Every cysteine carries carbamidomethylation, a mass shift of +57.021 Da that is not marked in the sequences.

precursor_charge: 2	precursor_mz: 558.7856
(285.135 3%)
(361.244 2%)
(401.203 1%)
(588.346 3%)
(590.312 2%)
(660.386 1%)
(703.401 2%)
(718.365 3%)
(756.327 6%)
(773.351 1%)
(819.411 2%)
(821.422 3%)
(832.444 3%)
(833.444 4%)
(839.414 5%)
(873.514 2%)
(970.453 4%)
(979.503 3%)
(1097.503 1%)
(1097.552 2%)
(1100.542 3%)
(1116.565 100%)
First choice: HFELGGDK[hydroxyisobutyryl]K
Confidence in the match: 85%
Mods: hydroxyisobutyrylation on K8
Elemental formula: C50H77N13O16
Calculated mass: 1115.5611 Da
Precursor error: -4.0 ppm
Matched intensity: 79%
Measured neutral mass: 1115.557 Da
Order not shown by the fragments: G5-D7
Marked peaks: 361.244 = y2 +K[hydroxyisobutyryl]K | 590.312 = y5 +GGD | 703.401 = y6 +L | 832.444 = y7 +E | 979.503 = y8 +F | 285.135 = b2 +HF | 756.327 = b7 | 970.453 = b8 +K[hydroxyisobutyryl] | 1116.565 = precursor

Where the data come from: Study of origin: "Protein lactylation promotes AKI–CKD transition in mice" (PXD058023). The sample derives from Mus musculus. Experimental condition: material: kidney. Digestion enzyme: trypsin. Note that the instrument was timsTOF Pro. These are deconvoluted peaks, so an ion of higher charge, the precursor included, can appear at its 1+ m/z.